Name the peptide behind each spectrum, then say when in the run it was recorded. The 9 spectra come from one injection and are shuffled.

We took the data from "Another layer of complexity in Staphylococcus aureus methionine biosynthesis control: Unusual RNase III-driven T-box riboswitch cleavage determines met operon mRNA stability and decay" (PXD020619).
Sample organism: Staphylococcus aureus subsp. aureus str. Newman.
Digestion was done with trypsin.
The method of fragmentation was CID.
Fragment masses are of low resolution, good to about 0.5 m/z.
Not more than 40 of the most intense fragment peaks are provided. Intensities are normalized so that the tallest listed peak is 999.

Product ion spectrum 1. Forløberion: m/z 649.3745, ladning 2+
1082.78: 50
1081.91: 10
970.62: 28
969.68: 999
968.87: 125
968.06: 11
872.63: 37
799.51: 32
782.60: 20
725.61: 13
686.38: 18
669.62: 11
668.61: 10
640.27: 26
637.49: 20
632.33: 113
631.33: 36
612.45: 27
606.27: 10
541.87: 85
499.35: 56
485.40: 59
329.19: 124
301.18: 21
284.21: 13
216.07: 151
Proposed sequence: TNIPFLINVMK[+8.0142], 99%
Assignments: 216.07 = b2, 301.18 = a3, 329.19 = b3, 485.40 = y8++, 499.35 = y4, 541.87 = y9++, 612.45 = y5, 686.38 = b6, 782.60 = b7-NH3, 799.51 = b7, 872.63 = y7, 969.68 = y8, 970.62 = y8 iso1, 1082.78 = y9
tR = 115.0 min

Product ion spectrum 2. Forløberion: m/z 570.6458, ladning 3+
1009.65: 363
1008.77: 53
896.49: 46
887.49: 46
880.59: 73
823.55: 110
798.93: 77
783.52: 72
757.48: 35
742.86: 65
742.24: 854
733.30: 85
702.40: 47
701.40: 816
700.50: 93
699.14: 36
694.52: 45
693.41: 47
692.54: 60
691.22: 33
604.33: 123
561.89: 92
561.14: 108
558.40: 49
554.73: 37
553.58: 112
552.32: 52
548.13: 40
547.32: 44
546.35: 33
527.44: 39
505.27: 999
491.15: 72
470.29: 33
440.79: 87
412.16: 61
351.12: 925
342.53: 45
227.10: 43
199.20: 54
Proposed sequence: IIAR[+10.0083]PYVGEPGNFTR[+10.0083], 99%
Assignments: 199.20 = a2, 227.10 = b2, 351.12 = y6++, 440.79 = b8++, 505.27 = b9++, 547.32 = y4, 553.58 = b10++, 604.33 = y5, 701.40 = y6, 702.40 = y6 iso1, 733.30 = y13-H2O++, 742.24 = y13++, 798.93 = y14++, 823.55 = b7, 880.59 = b8, 887.49 = y8, 1009.65 = b9
tR = 58.7 min

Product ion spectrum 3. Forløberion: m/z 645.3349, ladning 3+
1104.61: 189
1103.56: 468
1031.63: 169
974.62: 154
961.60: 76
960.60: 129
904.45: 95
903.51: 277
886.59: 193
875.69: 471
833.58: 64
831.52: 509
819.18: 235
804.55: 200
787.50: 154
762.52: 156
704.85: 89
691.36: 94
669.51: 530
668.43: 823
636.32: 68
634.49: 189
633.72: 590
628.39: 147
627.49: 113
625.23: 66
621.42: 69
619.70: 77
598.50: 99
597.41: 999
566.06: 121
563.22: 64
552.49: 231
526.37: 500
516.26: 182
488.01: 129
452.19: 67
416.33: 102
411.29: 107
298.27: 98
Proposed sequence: VFDNSQLVAEYAADIIR[+10.0083], 99%
Assignments: 298.27 = y2, 411.29 = y3, 416.33 = y7++, 452.19 = b8++, 488.01 = b9++, 516.26 = y9++, 526.37 = y4, 552.49 = b10++, 563.22 = b5, 566.06 = y10++, 597.41 = y5, 598.50 = y5 iso1, 633.72 = b11++, 668.43 = y6, 691.36 = b6, 704.85 = b13++, 762.52 = b14++, 804.55 = b7, 819.18 = b15++, 831.52 = y7, 875.69 = b16++, 903.51 = b8, 904.45 = b8 iso1, 960.60 = y8, 961.60 = y8 iso1, 974.62 = b9, 1031.63 = y9, 1103.56 = b10, 1104.61 = b10 iso1
tR = 135.5 min

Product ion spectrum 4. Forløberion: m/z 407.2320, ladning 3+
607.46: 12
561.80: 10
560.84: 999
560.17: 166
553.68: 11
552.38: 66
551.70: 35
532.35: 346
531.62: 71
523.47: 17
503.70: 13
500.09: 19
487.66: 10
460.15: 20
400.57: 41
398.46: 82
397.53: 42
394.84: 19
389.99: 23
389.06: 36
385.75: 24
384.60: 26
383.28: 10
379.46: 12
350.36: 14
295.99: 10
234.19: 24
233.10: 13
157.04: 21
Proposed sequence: VGGSAQINAMK[+8.0142]K[+8.0142], 99%
Assignments: 157.04 = b2, 532.35 = y10++, 560.84 = y11++
tR = 22.3 min

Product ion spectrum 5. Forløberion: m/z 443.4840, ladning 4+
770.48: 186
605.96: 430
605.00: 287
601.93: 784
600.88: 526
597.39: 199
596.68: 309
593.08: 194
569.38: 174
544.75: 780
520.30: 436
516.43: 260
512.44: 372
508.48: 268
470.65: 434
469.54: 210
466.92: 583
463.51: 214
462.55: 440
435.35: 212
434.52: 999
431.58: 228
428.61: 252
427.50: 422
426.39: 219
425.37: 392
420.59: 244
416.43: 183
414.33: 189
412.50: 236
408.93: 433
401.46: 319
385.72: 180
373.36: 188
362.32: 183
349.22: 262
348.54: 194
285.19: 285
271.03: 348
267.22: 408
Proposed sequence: K[+8.0142]HVPVYVTEDM[+15.9949]VGHK[+8.0142], 95%
Assignments: 285.19 = b5++, 349.22 = y3, 373.36 = b3, 416.43 = b7++, 420.59 = y7++, 466.92 = b8++, 470.65 = y8++, 520.30 = y9++, 569.38 = b5, 601.93 = y10++
tR = 36.8 min

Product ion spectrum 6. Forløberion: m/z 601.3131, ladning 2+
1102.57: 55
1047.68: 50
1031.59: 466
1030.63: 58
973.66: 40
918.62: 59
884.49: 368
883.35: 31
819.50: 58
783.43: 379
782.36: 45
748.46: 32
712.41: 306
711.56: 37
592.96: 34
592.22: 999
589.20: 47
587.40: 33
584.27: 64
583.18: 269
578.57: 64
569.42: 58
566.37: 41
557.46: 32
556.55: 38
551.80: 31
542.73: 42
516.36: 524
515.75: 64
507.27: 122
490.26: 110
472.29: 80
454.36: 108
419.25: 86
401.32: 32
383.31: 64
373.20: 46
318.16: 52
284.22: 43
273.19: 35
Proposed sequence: VAFTAEEAVEK[+8.0142], 99%
Assignments: 284.22 = y2, 318.16 = b3, 383.31 = y3, 401.32 = b4-H2O, 419.25 = b4, 454.36 = y4, 472.29 = b5-H2O, 490.26 = b5, 507.27 = y9-H2O++, 516.36 = y9++, 551.80 = y10++, 566.37 = y5-NH3, 583.18 = y5, 584.27 = y5 iso1, 592.22 = precursor-H2O++, 712.41 = y6, 748.46 = b7, 783.43 = y7, 819.50 = b8, 884.49 = y8, 918.62 = b9, 1031.59 = y9, 1047.68 = b10, 1102.57 = y10
tR = 55.8 min

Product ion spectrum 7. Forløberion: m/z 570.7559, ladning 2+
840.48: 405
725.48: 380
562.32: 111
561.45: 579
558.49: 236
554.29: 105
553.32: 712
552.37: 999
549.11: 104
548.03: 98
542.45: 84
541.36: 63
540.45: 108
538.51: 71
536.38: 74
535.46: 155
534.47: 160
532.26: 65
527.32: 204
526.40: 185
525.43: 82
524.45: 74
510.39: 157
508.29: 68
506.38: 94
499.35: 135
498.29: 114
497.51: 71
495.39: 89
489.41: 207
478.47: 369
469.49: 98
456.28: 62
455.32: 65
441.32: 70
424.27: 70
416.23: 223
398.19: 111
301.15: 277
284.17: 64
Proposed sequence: YHDPETNEK[+8.0142], 99%
Assignments: 301.15 = b2, 398.19 = b3-H2O or y3, 416.23 = b3, 489.41 = y8++, 499.35 = y4, 561.45 = precursor-H2O++, 725.48 = y6, 840.48 = y7
tR = 16.0 min

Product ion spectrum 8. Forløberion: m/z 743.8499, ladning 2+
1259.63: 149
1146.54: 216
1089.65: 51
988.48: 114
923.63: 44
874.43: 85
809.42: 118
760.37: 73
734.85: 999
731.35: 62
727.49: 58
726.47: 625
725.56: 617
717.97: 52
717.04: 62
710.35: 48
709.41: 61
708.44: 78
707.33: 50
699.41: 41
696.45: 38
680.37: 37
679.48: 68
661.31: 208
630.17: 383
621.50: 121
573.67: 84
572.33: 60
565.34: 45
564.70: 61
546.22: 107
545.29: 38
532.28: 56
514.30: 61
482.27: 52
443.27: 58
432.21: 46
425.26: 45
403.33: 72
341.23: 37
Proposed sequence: QVIGTNNVDNC[+57.0215]SR[+10.0083], 99%
Assignments: 341.23 = b3, 432.21 = y3, 482.27 = b5-NH3, 545.29 = y9++, 546.22 = y4, 573.67 = y10++, 621.50 = y11-H2O++, 630.17 = y11++, 661.31 = y5, 699.41 = a7, 734.85 = precursor-H2O++, 760.37 = y6, 809.42 = b8-NH3, 874.43 = y7, 923.63 = b9-H2O, 988.48 = y8, 1089.65 = y9, 1146.54 = y10, 1259.63 = y11
tR = 35.1 min

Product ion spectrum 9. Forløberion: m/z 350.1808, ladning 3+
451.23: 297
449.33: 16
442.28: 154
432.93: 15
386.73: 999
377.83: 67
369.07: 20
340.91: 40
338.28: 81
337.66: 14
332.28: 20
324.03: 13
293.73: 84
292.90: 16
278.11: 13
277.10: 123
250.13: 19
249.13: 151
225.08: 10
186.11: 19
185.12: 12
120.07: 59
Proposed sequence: FEGEHGAK[+8.0142]R[+10.0083], 99%
Assignments: 249.13 = a2, 277.10 = b2, 293.73 = y5++, 377.83 = y7-H2O++, 386.73 = y7++, 442.28 = y8-H2O++, 451.23 = y8++
tR = 12.6 min